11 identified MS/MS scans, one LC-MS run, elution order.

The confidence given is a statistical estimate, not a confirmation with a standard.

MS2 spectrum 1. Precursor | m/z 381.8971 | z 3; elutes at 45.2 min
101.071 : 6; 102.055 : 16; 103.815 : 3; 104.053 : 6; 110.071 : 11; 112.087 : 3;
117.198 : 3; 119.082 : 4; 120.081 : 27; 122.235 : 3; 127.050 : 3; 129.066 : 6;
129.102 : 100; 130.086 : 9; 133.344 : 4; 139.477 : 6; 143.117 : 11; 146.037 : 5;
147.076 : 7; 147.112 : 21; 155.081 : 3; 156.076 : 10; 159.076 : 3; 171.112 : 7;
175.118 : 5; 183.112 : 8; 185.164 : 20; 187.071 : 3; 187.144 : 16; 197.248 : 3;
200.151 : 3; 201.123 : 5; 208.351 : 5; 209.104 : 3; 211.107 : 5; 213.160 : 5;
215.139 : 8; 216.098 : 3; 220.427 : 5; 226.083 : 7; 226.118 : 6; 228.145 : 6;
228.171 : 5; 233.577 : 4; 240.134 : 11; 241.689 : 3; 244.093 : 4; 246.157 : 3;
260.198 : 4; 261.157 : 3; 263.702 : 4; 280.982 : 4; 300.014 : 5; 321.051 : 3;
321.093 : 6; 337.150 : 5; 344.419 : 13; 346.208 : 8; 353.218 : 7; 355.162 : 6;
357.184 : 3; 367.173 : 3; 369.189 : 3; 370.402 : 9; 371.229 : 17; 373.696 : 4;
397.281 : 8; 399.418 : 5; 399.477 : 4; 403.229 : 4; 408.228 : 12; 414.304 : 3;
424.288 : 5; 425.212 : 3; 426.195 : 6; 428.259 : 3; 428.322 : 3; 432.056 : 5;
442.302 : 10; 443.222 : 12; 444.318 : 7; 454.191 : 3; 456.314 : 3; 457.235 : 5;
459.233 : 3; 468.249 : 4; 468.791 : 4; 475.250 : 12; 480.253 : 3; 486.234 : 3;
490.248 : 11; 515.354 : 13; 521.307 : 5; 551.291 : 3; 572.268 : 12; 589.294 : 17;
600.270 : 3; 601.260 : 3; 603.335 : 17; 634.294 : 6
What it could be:
1. VKTLLNEKAGA (high, 90%)
Explained peaks: 102.055 is imm(E), 129.066 is y(2)-H2O, 147.076 is y(2), 228.171 is b(2), 346.208 is y(4), 414.304 is a(4), 424.288 is b(4)-H2O, 442.302 is b(4), 457.235 is y(5)-H2O, 475.250 is y(5), 572.268 is y(6)-NH3, 589.294 is y(6)

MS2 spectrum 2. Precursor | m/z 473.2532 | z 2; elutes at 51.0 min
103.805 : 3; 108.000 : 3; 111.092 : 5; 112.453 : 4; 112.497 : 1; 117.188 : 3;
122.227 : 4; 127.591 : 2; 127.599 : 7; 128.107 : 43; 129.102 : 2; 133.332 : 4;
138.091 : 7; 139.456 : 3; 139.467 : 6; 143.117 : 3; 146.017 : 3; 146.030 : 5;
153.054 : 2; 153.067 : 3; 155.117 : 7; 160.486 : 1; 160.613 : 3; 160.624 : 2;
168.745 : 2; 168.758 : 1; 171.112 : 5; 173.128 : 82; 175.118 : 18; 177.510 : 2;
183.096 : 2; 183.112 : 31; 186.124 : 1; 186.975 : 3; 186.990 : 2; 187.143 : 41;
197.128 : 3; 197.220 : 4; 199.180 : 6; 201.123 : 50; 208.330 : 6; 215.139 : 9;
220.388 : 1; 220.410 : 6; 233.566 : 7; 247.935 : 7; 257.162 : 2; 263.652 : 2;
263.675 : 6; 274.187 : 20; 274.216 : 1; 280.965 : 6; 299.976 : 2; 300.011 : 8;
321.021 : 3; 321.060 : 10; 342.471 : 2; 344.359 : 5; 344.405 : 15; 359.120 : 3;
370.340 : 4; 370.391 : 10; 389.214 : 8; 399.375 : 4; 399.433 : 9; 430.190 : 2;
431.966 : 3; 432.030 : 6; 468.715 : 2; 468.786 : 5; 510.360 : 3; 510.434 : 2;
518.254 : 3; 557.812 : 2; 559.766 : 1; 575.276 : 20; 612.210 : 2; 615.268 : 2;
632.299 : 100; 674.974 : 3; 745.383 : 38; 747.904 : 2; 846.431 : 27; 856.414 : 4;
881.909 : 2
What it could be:
1. VTLGGEDVR (very high, 99%)
Explained peaks: 143.117 is int LG-CO, 171.112 is int LG, 173.128 is a(2), 175.118 is y(1), 183.112 is b(2)-H2O, 187.143 is int TL-CO, 197.128 is int TL-H2O, 201.123 is b(2), 215.139 is int TL, 257.162 is y(2)-NH3, 274.187 is y(2), 359.120 is int GGED, 389.214 is y(3), 518.254 is y(4), 575.276 is y(5), 615.268 is y(6)-NH3, 632.299 is y(6), 745.383 is y(7), 846.431 is y(8)

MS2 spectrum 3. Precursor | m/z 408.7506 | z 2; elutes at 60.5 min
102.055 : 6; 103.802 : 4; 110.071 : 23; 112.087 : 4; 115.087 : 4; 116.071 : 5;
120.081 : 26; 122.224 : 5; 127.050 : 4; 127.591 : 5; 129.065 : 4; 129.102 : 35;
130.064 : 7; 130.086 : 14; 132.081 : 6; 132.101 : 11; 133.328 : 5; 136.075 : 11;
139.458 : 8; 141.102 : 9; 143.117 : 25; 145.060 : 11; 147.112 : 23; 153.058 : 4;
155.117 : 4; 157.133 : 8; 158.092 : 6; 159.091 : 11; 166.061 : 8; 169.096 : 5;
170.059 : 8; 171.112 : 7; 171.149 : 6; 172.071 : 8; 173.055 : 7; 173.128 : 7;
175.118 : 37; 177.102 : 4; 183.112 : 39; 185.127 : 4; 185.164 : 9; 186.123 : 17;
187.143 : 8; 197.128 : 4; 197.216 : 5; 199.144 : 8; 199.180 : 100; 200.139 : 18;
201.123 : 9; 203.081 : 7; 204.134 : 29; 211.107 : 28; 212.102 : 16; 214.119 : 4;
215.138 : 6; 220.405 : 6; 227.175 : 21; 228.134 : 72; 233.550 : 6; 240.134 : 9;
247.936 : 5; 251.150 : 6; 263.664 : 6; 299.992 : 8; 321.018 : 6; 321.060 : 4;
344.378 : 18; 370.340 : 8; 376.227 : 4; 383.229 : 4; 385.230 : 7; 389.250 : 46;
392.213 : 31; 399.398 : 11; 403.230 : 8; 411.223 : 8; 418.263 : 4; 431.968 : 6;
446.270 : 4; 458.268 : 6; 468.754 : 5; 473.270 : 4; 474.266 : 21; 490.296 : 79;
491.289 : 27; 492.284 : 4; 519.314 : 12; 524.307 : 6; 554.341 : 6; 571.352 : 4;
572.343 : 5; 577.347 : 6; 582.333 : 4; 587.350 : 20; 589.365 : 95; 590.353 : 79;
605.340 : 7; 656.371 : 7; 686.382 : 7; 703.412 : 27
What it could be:
1. LNVTLTR (very high, 99%)
Explained peaks: 112.087 is imm(R-NH3), 158.092 is y(1)-NH3, 175.118 is y(1), 200.139 is a(2), 211.107 is b(2)-NH3, 228.134 is b(2), 389.250 is y(3), 411.223 is b(4)-NH3, 473.270 is y(4)-NH3, 490.296 is y(4), 524.307 is b(5)-NH3, 571.352 is y(5)-H2O, 572.343 is y(5)-NH3, 589.365 is y(5), 686.382 is y(6)-NH3, 703.412 is y(6)

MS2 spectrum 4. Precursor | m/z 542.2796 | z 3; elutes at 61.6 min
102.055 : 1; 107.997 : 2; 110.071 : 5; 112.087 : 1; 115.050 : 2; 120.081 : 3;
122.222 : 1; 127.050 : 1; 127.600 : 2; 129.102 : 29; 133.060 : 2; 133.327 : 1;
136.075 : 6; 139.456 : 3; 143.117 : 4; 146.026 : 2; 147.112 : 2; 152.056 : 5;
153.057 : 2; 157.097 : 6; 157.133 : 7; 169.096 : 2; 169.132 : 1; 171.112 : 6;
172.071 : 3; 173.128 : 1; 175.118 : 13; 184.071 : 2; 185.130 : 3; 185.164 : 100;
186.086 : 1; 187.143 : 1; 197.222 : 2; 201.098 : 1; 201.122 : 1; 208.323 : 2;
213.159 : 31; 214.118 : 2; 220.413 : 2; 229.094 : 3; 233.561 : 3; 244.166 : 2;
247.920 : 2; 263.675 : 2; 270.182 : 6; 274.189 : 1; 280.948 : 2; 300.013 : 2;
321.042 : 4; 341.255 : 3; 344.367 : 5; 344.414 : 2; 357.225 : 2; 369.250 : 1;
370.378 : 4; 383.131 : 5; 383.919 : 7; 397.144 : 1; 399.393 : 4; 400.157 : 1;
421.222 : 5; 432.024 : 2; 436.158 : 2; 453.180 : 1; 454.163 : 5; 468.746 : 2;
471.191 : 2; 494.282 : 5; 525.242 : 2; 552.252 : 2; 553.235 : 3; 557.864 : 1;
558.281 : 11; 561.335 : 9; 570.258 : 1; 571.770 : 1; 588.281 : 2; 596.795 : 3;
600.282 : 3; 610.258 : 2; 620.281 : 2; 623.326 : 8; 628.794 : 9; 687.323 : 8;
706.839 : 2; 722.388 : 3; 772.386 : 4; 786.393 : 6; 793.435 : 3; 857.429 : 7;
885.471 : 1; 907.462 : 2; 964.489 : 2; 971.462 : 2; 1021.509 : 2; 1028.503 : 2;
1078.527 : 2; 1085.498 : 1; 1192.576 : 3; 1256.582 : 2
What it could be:
1. VIGVGGGGGNAVEHM(ox)VR (very high, 99%)
Explained peaks: 102.055 is imm(E), 110.071 is imm(H), 112.087 is imm(R-NH3), 115.050 is int GG, 129.102 is int GV-CO, 143.117 is int IG-CO, 157.097 is int GV, 171.112 is int IG, 172.071 is int GN, 175.118 is y(1), 185.164 is a(2), 186.086 is int NA, 213.159 is b(2), 214.118 is int GVG, 229.094 is int GGN, 270.182 is b(3), 274.189 is y(2), 341.255 is a(4), 357.225 is y(3)-CH4SO, 369.250 is b(4), 421.222 is y(3), 494.282 is y(4)-CH4SO, 558.281 is y(4), 571.770 is y(11)^2, 596.795 is y(13)-CH4SO^2, 600.282 is y(12)^2, 620.281 is y(13)-NH3^2, 623.326 is y(5)-CH4SO, 628.794 is y(13)^2, 687.323 is y(5), 706.839 is y(15)^2, 786.393 is y(6), 793.435 is y(7)-CH4SO, 857.429 is y(7), 964.489 is y(9)-CH4SO, 971.462 is y(8), 1028.503 is y(9), 1192.576 is y(13)-CH4SO, 1256.582 is y(13)

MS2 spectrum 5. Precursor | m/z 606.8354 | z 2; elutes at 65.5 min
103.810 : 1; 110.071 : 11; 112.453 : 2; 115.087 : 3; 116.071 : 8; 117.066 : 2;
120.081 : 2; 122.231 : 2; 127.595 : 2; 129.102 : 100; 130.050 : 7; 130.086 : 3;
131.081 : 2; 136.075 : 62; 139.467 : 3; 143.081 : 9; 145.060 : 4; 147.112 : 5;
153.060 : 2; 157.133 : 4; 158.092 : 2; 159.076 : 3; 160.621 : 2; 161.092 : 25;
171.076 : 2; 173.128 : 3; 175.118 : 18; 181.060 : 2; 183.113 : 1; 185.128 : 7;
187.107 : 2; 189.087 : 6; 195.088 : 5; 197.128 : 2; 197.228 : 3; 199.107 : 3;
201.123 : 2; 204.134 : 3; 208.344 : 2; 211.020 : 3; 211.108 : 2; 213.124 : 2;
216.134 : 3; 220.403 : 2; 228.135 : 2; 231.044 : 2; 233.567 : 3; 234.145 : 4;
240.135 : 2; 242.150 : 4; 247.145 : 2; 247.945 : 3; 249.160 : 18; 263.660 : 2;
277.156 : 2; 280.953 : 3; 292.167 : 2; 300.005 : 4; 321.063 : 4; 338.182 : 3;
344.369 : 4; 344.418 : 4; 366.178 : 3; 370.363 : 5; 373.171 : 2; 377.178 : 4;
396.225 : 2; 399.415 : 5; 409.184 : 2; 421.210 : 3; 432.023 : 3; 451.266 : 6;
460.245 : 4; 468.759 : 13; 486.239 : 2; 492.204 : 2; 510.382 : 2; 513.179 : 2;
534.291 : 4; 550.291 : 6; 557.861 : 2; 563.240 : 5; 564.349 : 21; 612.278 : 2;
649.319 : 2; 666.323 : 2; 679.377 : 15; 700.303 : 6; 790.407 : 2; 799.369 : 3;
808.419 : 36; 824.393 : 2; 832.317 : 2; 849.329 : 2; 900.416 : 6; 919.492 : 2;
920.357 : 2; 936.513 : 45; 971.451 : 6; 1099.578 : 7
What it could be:
1. LYKEDLIYR (very high, 99%)
Explained peaks: 136.075 is imm(Y), 158.092 is y(1)-NH3, 175.118 is y(1), 249.160 is a(2), 277.156 is b(2), 292.167 is int YK, 338.182 is y(2), 373.171 is int KED, 421.210 is int YKE, 451.266 is y(3), 460.245 is y(7)-NH3^2, 468.759 is y(7)^2, 534.291 is b(4), 550.291 is y(8)^2, 564.349 is y(4), 649.319 is b(5), 679.377 is y(5), 790.407 is y(6)-H2O, 808.419 is y(6), 919.492 is y(7)-NH3, 936.513 is y(7), 1099.578 is y(8)

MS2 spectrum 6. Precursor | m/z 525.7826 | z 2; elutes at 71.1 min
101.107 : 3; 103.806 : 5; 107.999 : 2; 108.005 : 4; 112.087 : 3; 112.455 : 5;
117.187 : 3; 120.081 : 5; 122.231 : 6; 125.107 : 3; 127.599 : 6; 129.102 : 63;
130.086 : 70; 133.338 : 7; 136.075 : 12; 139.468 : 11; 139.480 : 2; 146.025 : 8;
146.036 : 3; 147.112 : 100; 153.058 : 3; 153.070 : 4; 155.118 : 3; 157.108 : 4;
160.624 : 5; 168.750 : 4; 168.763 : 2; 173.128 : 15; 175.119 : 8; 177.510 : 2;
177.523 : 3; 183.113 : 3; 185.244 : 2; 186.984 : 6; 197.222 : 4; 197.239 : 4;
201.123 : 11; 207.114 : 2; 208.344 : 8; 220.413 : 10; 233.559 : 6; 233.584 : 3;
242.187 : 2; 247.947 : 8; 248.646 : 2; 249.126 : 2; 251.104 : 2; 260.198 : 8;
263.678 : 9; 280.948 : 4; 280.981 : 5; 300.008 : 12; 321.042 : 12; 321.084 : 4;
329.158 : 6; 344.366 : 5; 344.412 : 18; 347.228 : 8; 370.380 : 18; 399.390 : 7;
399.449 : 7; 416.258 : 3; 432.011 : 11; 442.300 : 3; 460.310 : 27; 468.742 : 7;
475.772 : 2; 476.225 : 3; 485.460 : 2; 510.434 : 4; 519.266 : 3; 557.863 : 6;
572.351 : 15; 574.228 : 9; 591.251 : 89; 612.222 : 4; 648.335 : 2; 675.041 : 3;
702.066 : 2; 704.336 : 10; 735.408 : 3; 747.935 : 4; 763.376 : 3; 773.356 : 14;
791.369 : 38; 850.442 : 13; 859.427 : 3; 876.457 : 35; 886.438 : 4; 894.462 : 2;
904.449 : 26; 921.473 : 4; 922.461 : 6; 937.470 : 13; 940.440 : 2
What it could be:
1. RGDFDLSLK (very high, 99%)
Explained peaks: 101.107 is imm(K), 112.087 is imm(R-NH3), 120.081 is imm(F), 129.102 is y(1)-H2O, 130.086 is y(1)-NH3, 147.112 is y(1), 242.187 is y(2)-H2O, 260.198 is y(2), 329.158 is b(3), 347.228 is y(3), 442.300 is y(4)-H2O, 460.310 is y(4), 476.225 is b(4), 574.228 is b(5)-NH3, 591.251 is b(5), 704.336 is b(6), 763.376 is a(7), 773.356 is b(7)-H2O, 791.369 is b(7), 876.457 is y(8)-H2O, 886.438 is b(8)-H2O, 894.462 is y(8), 904.449 is b(8)
Likely interfering peptide: LSDYGVQLR/2 at m/z 525.78, with 175.119 is y(1), 201.123 is b(2), 416.258 is y(3), 572.351 is y(5), 850.442 is y(7), 937.470 is y(8)

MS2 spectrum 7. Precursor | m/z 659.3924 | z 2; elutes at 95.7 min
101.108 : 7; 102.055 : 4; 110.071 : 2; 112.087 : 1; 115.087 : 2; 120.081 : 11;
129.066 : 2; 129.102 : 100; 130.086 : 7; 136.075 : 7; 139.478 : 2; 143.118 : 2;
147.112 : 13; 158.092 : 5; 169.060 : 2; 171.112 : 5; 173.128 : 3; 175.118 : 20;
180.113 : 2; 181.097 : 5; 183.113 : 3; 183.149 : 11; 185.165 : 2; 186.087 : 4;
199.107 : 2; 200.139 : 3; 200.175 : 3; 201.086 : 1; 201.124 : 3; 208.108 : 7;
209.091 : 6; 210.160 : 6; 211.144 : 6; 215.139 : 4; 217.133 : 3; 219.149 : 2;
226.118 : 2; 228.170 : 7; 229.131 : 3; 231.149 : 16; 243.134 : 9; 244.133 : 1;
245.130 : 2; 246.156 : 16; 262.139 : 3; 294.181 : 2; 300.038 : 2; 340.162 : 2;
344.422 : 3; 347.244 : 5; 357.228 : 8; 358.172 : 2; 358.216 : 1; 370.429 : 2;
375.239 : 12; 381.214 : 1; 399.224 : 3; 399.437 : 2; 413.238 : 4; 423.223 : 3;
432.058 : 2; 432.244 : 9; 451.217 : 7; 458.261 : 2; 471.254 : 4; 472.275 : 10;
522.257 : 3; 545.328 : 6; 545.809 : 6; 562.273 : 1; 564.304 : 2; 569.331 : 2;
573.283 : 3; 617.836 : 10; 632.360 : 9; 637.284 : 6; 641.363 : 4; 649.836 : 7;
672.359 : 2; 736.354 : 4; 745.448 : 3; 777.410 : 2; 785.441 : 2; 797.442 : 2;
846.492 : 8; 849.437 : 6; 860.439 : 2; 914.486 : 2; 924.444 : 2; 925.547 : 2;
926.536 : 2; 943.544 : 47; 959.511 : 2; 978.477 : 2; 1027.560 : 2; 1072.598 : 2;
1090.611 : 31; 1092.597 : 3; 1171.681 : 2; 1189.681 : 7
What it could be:
1. KVFPTLSLGLDK (very high, 99%)
Explained peaks: 101.108 is a(1), 120.081 is imm(F), 129.102 is y(1)-H2O, 130.086 is y(1)-NH3, 147.112 is y(1), 200.175 is a(2), 210.160 is b(2)-H2O, 211.144 is b(2)-NH3, 228.170 is b(2), 262.139 is y(2), 347.244 is a(3), 357.228 is b(3)-H2O, 358.216 is b(3)-NH3, 375.239 is b(3), 399.224 is int PTLS, 432.244 is y(4), 545.328 is y(5), 545.809 is y(10)^2, 569.331 is int PTLSLG, 632.360 is y(6), 745.448 is y(7), 846.492 is y(8), 925.547 is b(9)-H2O, 926.536 is b(9)-NH3, 1072.598 is y(10)-H2O, 1090.611 is y(10), 1189.681 is y(11)
Likely interfering peptide: QPLELVDM(ox)VEK/2 at m/z 658.84, with 226.118 is b(2), 522.257 is y(4), 637.284 is y(5), 736.354 is y(6), 849.437 is y(7), 978.477 is y(8)

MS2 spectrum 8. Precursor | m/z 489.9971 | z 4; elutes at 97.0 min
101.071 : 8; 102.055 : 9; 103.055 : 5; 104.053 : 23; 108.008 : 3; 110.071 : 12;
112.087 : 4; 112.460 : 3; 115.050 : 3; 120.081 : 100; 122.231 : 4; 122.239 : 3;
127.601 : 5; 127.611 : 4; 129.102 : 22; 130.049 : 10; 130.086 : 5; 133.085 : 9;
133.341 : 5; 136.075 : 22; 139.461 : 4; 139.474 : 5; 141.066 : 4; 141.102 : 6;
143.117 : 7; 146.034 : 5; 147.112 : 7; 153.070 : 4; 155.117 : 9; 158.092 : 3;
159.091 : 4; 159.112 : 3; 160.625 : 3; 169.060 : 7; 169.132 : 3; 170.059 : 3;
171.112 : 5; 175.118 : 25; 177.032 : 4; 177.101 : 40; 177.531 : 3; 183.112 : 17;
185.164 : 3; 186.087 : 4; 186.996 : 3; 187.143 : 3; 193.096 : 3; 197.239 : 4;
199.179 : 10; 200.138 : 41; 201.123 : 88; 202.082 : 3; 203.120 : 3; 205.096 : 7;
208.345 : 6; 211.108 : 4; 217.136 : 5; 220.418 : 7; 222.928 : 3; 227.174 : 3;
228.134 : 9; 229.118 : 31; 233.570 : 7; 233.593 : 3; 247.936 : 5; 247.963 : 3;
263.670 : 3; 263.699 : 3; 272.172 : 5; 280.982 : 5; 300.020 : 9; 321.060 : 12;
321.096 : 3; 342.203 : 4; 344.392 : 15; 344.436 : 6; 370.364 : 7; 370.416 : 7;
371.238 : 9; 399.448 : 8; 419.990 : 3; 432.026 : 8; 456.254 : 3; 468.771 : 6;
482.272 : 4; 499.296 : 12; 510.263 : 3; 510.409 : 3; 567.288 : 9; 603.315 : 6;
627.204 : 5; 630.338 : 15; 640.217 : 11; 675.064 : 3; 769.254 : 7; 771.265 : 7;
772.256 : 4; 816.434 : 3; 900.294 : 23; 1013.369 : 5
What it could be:
1. KLMTEFNYNSVMQVPR (high, 90%)
Explained peaks: 101.071 is imm(Q), 102.055 is imm(E), 104.053 is imm(M), 112.087 is imm(R-NH3), 120.081 is imm(F), 136.075 is imm(Y), 158.092 is y(1)-NH3, 175.118 is y(1), 272.172 is y(2), 371.238 is y(3), 482.272 is y(4)-NH3, 499.296 is y(4), 603.315 is b(5), 630.338 is y(5), 816.434 is y(7)

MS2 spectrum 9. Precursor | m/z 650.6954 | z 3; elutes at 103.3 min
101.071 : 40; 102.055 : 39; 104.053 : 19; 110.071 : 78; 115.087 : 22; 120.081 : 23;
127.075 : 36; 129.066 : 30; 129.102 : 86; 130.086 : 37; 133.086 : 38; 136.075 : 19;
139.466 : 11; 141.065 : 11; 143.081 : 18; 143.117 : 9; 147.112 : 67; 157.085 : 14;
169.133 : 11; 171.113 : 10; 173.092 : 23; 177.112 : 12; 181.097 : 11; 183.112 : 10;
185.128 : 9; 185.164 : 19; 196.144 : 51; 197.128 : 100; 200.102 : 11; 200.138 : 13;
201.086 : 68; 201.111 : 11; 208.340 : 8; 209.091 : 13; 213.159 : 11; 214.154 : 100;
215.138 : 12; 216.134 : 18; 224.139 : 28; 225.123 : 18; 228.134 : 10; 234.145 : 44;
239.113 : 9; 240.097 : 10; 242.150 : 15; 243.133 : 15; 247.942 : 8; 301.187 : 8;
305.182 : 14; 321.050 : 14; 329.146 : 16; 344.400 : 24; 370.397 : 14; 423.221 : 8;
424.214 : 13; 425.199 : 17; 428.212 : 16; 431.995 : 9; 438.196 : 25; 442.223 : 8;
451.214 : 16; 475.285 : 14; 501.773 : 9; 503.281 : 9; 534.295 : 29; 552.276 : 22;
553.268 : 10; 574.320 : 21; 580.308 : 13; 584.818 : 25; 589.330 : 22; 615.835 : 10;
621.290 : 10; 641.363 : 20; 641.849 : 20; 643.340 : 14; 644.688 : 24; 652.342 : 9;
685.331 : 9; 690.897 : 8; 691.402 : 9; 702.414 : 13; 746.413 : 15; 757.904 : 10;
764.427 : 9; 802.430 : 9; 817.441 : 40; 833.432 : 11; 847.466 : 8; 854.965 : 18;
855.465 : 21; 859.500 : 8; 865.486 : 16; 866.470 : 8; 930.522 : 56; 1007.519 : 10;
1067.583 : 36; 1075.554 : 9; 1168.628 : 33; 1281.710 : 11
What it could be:
1. QLAEQVLTHLDLNGIASK (very high, 99%)
Explained peaks: 101.071 is a(1), 102.055 is imm(E), 110.071 is imm(H), 129.102 is y(1)-H2O, 130.086 is y(1)-NH3, 143.117 is int GI-CO, 147.112 is y(1), 171.113 is int GI, 173.092 is int AE-CO, 185.128 is int LA, 185.164 is int VL-CO, 197.128 is int LT-H2O, 200.138 is int QV-CO, 201.086 is int AE, 213.159 is int VL, 214.154 is a(2), 215.138 is int LT, 216.134 is y(2)-H2O, 224.139 is b(2)-H2O, 225.123 is b(2)-NH3, 228.134 is int QV, 234.145 is y(2), 239.113 is int TH, 242.150 is b(2), 305.182 is y(3), 329.146 is int AEQ, 424.214 is b(4)-H2O, 425.199 is b(4)-NH3, 428.212 is int AEQV, 442.223 is b(4), 475.285 is y(5), 501.773 is b(9)-H2O^2, 534.295 is y(10)^2, 552.276 is b(5)-H2O, 553.268 is b(5)-NH3, 584.818 is y(11)^2, 589.330 is y(6), 615.835 is b(11)-H2O^2, 641.363 is y(12)^2, 644.688 is p-H2O^3, 690.897 is y(13)^2, 691.402 is y(13)^2 iso1, 702.414 is y(7), 746.413 is y(14)-NH3^2, 757.904 is b(14)-H2O^2, 764.427 is b(7)-H2O, 817.441 is y(8), 854.965 is y(16)^2, 855.465 is y(16)^2 iso1, 865.486 is b(8)-H2O, 866.470 is b(8)-NH3, 930.522 is y(9), 1067.583 is y(10), 1168.628 is y(11), 1281.710 is y(12)

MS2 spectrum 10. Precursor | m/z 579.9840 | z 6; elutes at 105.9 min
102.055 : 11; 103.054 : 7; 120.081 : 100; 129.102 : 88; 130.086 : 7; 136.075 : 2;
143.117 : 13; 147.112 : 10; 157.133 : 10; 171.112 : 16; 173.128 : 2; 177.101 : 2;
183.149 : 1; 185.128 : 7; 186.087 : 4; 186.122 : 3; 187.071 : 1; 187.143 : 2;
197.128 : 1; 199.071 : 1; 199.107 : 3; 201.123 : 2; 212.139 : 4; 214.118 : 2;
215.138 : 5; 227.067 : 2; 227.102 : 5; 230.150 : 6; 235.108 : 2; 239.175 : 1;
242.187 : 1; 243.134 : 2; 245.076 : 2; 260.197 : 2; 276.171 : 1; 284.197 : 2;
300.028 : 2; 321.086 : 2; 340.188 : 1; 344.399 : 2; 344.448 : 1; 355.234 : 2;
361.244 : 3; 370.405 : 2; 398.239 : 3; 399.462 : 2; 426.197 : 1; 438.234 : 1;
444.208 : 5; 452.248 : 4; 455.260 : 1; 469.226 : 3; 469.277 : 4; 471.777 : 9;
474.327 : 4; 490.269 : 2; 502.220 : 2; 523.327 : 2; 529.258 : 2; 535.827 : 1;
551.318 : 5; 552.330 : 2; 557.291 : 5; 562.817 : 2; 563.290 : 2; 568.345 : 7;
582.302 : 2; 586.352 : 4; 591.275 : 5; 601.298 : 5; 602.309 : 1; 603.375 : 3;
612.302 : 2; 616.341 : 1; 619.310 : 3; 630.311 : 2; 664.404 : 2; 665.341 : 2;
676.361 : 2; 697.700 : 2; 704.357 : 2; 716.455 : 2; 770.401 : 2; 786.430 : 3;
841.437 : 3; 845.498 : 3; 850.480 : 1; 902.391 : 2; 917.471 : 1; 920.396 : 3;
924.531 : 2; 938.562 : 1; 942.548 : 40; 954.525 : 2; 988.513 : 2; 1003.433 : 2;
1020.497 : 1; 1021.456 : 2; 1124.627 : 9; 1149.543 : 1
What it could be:
1. VAIANVLKEEGFIEDFKVEGDTKPELELTLK (very high, 99%)
Explained peaks: 102.055 is imm(E), 120.081 is imm(F), 129.102 is y(1)-H2O, 130.086 is y(1)-NH3, 143.117 is a(2), 147.112 is y(1), 157.133 is int AI-CO, 171.112 is b(2), 185.128 is int AI, 186.087 is int AN, 186.122 is int NV-CO, 187.071 is int EG, 187.143 is int LT-CO, 197.128 is int LT-H2O, 199.107 is int PE-CO, 212.139 is int TK-H2O, 214.118 is int NV, 215.138 is int LT, 227.067 is int ED-H2O, 227.102 is int PE, 230.150 is int TK, 242.187 is y(2)-H2O, 243.134 is int IE, 245.076 is int ED, 260.197 is y(2), 276.171 is int FK, 284.197 is b(3), 340.188 is int PEL, 355.234 is b(4), 361.244 is y(3), 398.239 is int IANV, 444.208 is int KEEG, 452.248 is b(5)-NH3, 469.226 is int PELE, 469.277 is b(5), 471.777 is y(8)^2, 474.327 is y(4), 490.269 is int DFKV, 535.827 is y(9)^2, 551.318 is b(6)-NH3, 562.817 is b(11)^2, 568.345 is b(6), 586.352 is y(10)^2, 603.375 is y(5), 616.341 is y(16)^3, 664.404 is b(7)-NH3, 697.700 is y(18)^3, 716.455 is y(6), 786.430 is y(14)^2, 845.498 is y(7), 850.480 is y(15)^2, 924.531 is y(8)-H2O, 938.562 is b(9), 942.548 is y(8), 1124.627 is b(11)

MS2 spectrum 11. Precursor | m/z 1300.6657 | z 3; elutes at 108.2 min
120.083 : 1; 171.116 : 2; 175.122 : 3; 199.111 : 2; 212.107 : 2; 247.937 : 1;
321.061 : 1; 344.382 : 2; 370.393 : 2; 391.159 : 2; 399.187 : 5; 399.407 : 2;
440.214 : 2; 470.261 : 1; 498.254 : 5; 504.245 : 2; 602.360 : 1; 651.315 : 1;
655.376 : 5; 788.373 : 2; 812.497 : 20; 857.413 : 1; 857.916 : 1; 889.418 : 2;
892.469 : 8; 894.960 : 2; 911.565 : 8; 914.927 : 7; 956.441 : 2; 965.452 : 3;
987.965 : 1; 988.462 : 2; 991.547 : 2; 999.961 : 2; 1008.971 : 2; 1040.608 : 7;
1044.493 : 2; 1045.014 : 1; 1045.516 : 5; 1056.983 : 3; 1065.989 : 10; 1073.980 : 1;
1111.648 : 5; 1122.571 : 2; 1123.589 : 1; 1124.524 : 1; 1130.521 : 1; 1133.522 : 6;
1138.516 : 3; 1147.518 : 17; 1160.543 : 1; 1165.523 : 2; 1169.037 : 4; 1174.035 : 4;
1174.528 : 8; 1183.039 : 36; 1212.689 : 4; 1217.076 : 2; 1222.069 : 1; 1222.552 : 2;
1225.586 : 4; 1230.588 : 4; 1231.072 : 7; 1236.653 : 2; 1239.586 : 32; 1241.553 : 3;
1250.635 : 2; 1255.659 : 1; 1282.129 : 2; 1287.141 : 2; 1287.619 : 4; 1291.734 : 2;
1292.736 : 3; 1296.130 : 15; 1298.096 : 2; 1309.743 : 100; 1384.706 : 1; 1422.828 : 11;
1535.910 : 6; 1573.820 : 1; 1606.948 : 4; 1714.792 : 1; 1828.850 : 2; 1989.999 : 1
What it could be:
1. FAGDLFHTRPLEEEADTSNYALIPTAEVPLTNLVR (very high, 99%)
Explained peaks: 120.083 is imm(F), 391.159 is b(4), 399.187 is int PTAE, 498.254 is int PTAEV, 504.245 is b(5), 602.360 is y(5), 651.315 is b(6), 655.376 is y(12)^2, 788.373 is b(7), 812.497 is y(7), 857.413 is b(15)^2, 857.916 is b(15)^2 iso1, 889.418 is b(8), 911.565 is y(8), 914.927 is b(16)^2, 956.441 is b(17)-H2O^2, 965.452 is b(17)^2, 999.961 is b(18)-H2O^2, 1008.971 is b(18)^2, 1040.608 is y(9), 1045.516 is b(9), 1056.983 is b(19)-H2O^2, 1065.989 is b(19)^2, 1111.648 is y(10), 1138.516 is b(20)-H2O^2, 1147.518 is b(20)^2, 1174.035 is b(21)-H2O^2, 1174.528 is b(21)-NH3^2, 1183.039 is b(21)^2, 1212.689 is y(11), 1231.072 is b(22)-NH3^2, 1239.586 is b(22)^2, 1255.659 is b(11), 1287.619 is b(23)-NH3^2, 1291.734 is y(12)-H2O, 1292.736 is y(12)-H2O iso1, 1296.130 is b(23)^2, 1309.743 is y(12), 1384.706 is b(12), 1422.828 is y(13), 1535.910 is y(14), 1606.948 is y(15), 1828.850 is b(16)

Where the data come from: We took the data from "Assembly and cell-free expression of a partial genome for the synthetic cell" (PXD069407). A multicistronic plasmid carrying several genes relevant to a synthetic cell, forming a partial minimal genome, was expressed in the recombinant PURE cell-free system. The sample: material: cell-free expression reaction (PURE system); time: 16 h at 37 °C; extract: tryptic digest. The protease here was trypsin. The measurements were made on Q Exactive.